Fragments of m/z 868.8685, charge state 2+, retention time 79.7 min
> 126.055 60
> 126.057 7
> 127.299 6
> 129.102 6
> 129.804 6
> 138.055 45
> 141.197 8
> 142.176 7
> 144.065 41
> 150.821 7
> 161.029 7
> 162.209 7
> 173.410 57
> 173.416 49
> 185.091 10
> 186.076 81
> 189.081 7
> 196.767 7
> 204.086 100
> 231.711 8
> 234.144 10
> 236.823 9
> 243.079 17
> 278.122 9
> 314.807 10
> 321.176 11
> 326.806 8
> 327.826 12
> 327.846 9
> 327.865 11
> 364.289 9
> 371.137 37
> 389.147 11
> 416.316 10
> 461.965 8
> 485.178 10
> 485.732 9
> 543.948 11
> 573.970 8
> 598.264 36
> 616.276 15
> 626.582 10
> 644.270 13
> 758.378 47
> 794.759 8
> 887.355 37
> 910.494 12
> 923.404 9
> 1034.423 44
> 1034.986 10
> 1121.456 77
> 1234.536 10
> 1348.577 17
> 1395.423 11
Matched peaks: 234.144 = y2, 321.176 = y3, 644.270 = y5, 887.355 = y7, 1034.423 = y8, 1121.456 = y9, 1234.536 = y10, 1348.577 = y11, 389.147 = b3, 616.276 = b5, 129.102 = y1-H2O, 243.079 = b2-H2O, 371.137 = b3-H2O, 485.178 = b4-H2O, 598.264 = b5-H2O
Shortlist:
  EMQNLSFQDC[+57.0215]YSSK	0.99
PTMs: carbamidomethylation on C10 | Chemical formula: C72H109N19O27S2 | Matched intensity: 32% | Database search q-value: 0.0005 | Protein: Enoyl-CoA hydratase, mitochondrial (ECHS1, P30084) | Residues: 102-115 | Species: Homo sapiens | Precursor neutral mass: 1735.722 Da | Residues the ladder does not order: E1-Q3, Q8-D9, C10-Y11, S13-K14

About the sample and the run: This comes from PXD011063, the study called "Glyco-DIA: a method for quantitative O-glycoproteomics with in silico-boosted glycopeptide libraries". The biological source of the sample is Homo sapiens. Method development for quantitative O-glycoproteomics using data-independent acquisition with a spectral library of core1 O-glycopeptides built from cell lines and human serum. Sample conditions: material: cells; extract: tryptic digest, VVA lectin enrichment (Tn glycopeptides). Cleaved with trypsin. The fragmentation method was HCD, and the measurements were made on Orbitrap Fusion.